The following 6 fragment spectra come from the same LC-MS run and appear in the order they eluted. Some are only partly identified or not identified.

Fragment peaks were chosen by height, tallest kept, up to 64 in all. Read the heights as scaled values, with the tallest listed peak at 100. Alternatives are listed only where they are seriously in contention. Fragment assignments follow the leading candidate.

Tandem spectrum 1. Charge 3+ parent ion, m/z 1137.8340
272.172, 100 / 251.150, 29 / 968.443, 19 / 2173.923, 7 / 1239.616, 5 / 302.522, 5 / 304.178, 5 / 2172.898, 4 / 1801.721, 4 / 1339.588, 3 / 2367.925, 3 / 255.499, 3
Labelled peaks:
272.17 → y2
1239.62 → y12
251.15 → b2
1801.72 → b18
2172.90 → b22
304.18 → b3-H2O
Peptide call: HIAASDSETDTSTDAPSDGQADPSEGAPTGRDPR
Match confidence: 60%

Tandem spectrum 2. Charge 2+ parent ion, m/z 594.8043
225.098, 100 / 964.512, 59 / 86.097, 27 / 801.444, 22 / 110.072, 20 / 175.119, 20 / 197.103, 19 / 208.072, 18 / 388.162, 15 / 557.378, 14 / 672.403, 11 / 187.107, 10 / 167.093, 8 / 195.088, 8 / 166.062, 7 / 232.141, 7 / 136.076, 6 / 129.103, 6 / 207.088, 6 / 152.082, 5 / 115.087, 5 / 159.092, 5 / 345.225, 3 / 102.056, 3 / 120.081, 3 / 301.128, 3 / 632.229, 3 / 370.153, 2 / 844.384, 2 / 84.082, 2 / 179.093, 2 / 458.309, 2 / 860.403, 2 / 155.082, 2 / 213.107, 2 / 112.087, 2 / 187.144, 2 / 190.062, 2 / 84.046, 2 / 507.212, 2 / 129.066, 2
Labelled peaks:
175.12 → y1
232.14 → y2
345.23 → y3
458.31 → y4
557.38 → y5
672.40 → y6
801.44 → y7
964.51 → y8
225.10 → b2
388.16 → b3
632.23 → b5
844.38 → b7
207.09 → b2-H2O
370.15 → b3-H2O
197.10 → a2
301.13 → internal HY
507.21 → internal YEDV
84.05 → Imm-E-H2O
86.10 → Imm-L/I
102.06 → Imm-E
110.07 → Imm-H
112.09 → Imm-R-NH3
136.08 → Imm-Y
Peptide call: SHYEDVLIGR
Match confidence: 99%

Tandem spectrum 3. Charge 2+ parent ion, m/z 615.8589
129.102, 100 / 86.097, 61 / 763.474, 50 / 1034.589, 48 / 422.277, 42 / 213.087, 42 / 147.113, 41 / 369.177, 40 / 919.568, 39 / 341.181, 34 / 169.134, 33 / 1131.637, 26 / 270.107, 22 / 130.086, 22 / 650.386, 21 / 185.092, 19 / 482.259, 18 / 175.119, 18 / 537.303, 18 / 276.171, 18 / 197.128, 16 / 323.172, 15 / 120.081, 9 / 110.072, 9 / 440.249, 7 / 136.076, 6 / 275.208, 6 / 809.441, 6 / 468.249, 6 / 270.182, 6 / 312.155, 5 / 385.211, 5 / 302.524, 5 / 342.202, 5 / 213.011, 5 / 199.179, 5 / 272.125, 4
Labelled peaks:
147.11 → y1
275.21 → y2
422.28 → y3
537.30 → y4
650.39 → y5
763.47 → y6
919.57 → y8
1034.59 → y9
1131.64 → y10
197.13 → b2
312.16 → b3
369.18 → b4
468.25 → b5
809.44 → b8
129.10 → y1-H2O
130.09 → y1-NH3
169.13 → a2
341.18 → a4
440.25 → a5
185.09 → internal PD-CO
213.09 → internal PD
270.11 → internal PDG
270.18 → internal GVL
272.13 → internal DGV
276.17 → internal FK
342.20 → internal LID
385.21 → internal DGVL
482.26 → internal PDGVL
86.10 → Imm-L/I
120.08 → Imm-F
Peptide call: VPDGVLIDFKK
Match confidence: 99%

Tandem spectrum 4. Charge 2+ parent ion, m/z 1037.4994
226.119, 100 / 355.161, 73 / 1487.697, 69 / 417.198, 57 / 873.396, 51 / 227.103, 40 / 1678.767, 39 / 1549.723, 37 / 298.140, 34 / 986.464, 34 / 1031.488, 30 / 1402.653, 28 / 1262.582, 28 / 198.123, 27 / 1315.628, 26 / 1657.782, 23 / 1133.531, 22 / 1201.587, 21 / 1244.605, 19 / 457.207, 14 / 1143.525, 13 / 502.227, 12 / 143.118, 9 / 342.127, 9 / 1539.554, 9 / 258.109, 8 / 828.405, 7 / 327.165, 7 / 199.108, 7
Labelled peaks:
417.20 → y4
873.40 → y8
1143.53 → y10
1244.61 → y11
1315.63 → y12
1402.65 → y13
1549.72 → y14
1678.77 → y15
1201.59 → b11
1657.78 → b15
143.12 → a2
298.14 → internal PEA
342.13 → internal DPE
355.16 → internal PQE
457.21 → internal PPFD
502.23 → internal PQEF
Peptide call: VAPQEFSATNRPPFDPEAT
Match confidence: 55%
Also possible: AVPQEFSATNRPPFDPEAT - 35%
The evidence is split between these peptides.

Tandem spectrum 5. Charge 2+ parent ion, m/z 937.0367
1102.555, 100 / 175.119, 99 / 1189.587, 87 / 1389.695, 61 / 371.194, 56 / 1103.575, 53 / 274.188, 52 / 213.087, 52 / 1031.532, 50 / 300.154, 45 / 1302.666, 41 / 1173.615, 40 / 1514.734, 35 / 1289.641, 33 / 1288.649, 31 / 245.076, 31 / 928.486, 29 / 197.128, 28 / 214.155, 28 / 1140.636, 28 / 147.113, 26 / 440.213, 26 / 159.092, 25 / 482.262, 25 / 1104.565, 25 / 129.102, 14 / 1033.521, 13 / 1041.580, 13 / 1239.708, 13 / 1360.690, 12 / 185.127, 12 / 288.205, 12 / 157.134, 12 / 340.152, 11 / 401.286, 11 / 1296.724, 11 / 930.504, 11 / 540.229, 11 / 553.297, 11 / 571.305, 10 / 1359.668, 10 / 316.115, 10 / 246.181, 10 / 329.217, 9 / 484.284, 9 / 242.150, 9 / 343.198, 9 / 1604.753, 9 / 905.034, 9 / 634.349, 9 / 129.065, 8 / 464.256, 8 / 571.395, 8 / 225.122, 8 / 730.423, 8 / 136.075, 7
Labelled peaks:
147.11 → y1
246.18 → y2
464.26 → y4
634.35 → y6
928.49 → b8
1041.58 → b9
1140.64 → b10
1239.71 → b11
1296.72 → b12
129.10 → y1-H2O
329.22 → y3-CH4SO
905.03 → prec-CH4SO(2+)
136.08 → Imm-Y
Peptide call: RPISVYPDLVVGLAM[Oxidation]VK
Match confidence: 90%
Likely co-fragmented peptide: ALDALSLSGDEATGANIVR/2 at m/z 936.99, with y1 175.12, b2 185.13, y2 274.19, b3 300.15, b4 371.19, b6 571.31, y7 730.42, y9 930.50, y12 1189.59, y13 1302.67, y14 1389.70

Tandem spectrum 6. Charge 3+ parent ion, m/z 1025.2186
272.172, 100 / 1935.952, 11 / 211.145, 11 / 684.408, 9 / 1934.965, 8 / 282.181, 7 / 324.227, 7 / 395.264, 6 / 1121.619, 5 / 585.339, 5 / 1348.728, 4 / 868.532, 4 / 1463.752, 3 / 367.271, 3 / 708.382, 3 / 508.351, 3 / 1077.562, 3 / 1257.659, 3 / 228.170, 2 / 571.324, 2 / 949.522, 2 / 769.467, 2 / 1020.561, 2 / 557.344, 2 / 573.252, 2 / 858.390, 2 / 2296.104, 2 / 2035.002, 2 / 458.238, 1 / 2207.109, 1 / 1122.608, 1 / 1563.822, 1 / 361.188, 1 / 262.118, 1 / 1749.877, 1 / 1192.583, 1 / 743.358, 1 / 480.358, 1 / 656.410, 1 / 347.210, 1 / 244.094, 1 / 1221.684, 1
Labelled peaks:
272.17 → y2
458.24 → y4
571.32 → y5
708.38 → y6
949.52 → y8
1020.56 → y9
1121.62 → y10
1348.73 → y13
1463.75 → y14
282.18 → b3
395.26 → b4
508.35 → b5
769.47 → b8
868.53 → b9
367.27 → a4
480.36 → a5
211.15 → internal PL
244.09 → internal DGA
262.12 → internal GGF
324.23 → internal PLL
361.19 → internal GGFV
573.25 → internal PTGTTD
585.34 → internal PLLGGF
Peptide call: LAPLLGGFVPTGTTDAVDGAVTAQLHLADPR
Match confidence: 90%

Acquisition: Sample species: Microbacterium sp. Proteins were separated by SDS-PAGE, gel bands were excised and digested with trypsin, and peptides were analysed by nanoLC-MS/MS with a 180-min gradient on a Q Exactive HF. Conditions of this sample: strain: HG3. Proteins were digested with trypsin. Instrument | Q Exactive HF.